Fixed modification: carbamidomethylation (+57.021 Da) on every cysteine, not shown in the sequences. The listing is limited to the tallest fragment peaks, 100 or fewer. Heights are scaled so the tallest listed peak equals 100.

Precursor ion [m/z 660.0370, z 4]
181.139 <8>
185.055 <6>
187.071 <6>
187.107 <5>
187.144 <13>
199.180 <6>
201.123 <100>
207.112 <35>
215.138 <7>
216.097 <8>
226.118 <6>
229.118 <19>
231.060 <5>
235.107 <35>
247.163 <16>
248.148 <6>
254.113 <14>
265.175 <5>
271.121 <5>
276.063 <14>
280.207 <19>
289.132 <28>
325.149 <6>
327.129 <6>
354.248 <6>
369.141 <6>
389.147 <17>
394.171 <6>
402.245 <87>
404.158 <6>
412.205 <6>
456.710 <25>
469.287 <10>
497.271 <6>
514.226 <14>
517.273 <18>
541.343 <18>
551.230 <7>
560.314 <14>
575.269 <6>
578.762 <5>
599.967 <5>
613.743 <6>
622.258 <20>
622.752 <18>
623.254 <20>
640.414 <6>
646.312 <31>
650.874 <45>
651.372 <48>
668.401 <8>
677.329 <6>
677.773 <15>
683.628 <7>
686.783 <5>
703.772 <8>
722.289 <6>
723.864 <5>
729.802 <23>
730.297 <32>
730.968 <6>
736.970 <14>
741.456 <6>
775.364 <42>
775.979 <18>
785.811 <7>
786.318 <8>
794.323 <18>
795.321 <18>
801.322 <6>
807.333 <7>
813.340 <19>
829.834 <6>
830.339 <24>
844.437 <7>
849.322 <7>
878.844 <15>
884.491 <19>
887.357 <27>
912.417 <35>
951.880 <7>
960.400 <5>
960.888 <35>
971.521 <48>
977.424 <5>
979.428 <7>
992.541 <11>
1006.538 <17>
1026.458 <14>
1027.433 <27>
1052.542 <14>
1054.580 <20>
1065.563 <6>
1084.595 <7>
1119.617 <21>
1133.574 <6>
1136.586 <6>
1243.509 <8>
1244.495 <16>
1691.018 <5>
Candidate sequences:
1) SIIDCKFNAESQGCN(+0.98)HEEDAGVR (65%)
2) SIIDCKFN(+0.98)AESQGCNHEEDAGVR (20%)
3) SIIDCKFNAESQ(+0.98)GCNHEEDAGVR (10%)
Source protein: Lysyl oxidase homolog 2 (LOXL2, Q9Y4K0)
Species: Homo sapiens
Peak assignments for the first candidate:
- 201.123: b2
- 389.147: IDC internal
- 402.245: y4
- 404.158: DCK internal
- 456.710: y8++
- 514.226: y9++
- 517.273: y5
- 551.230: DCKF internal
- 613.743: y11-H2O++
- 622.752: y11++
- 623.254: y11++ M+1
- 646.312: y6
- 677.773: y12-H2O++
- 683.628: y18+++
- 686.783: y12++
- 730.297: y13++
- 736.970: y19+++
- 775.364: y7
- 785.811: y14-H2O++
- 786.318: y14-H2O++ M+1
- 830.339: y15++
- 878.844: y16-NH3++
- 887.357: y16++
- 912.417: y8
- 951.880: y17-H2O++
- 960.888: y17++
- 1027.433: y9
- 1244.495: y11

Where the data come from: Sample from Homo sapiens. Experimental condition: strain: MDA-MB-231; material: conditioned medium (secretome); method: SILAC, Q Exactive. Digest: trypsin. Tandem mass spectra were obtained by HCD.